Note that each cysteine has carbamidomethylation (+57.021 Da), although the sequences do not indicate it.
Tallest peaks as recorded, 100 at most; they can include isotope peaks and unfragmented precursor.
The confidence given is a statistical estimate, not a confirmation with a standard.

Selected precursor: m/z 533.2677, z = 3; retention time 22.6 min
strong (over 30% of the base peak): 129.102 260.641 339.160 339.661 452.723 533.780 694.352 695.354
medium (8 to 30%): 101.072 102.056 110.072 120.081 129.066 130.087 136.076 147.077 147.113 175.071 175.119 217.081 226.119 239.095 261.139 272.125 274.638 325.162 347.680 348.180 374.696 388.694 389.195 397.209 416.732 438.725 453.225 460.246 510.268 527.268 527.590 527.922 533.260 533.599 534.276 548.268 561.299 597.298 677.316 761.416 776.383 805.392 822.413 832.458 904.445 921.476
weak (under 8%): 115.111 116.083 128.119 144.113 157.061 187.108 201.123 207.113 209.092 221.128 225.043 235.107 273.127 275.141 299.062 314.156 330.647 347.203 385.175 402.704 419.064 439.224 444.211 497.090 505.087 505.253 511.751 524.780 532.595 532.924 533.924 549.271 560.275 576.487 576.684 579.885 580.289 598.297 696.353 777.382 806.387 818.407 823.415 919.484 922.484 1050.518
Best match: [+43.0058]-RNPHEVQPSYATR
Estimated probability: 0.99
Other candidates: none close
PTMs: carbamylation on the N-terminus | Monoisotopic mass: 1596.7757 Da | Precursor mass error: +3.5 ppm | Protein: Prolyl hydroxylase EGLN3 (EGLN3, Q9H6Z9) | Protein's organism: Homo sapiens | Measured neutral mass: 1596.781 Da
Peak assignments:
y1: 175.119
y3: 347.203
y4: 510.268
y5: 597.298
y6: 694.352
y6^2+: 347.680
y7: 822.413
y8: 921.476
y9: 1050.518
b2: 314.156
b4: 548.268
b4^2+: 274.638
b5: 677.316
b5^2+: 339.160
b6: 776.383
b6^2+: 388.694
b7: 904.445
b7^2+: 452.723
y7-NH3: 805.392
y7-H2O^2+: 402.704
b5-NH3^2+: 330.647
b7-NH3^2+: 444.211
prec-H2O^3+: 527.268
prec-NH3^3+: 527.590
internal-YA-CO: 207.113
internal-QP: 226.119
internal-YA: 235.107
immonium Q: 101.072
immonium E: 102.056
immonium H: 110.072
immonium Y: 136.076
b4^2+ 13C: 275.141
b5^2+ 13C: 339.661
y6^2+ 13C: 348.180
b6^2+ 13C: 389.195
b7^2+ 13C: 453.225
prec-NH3^3+ 13C: 527.922
b4 13C: 549.271
y5 13C: 598.297
y6 13C: 695.354
y6 13C2: 696.353
b6 13C: 777.382
y7 13C: 823.415
y8 13C: 922.484

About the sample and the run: The analysed material came from Homo sapiens. Recorded for this sample: strain: HEK293T; medium: DMEM with 10% fetal calf serum and 2 mM glutamine; method: Q Exactive, HCD, label-free. The peptides come from proteins digested with trypsin. Fragmentation method: HCD.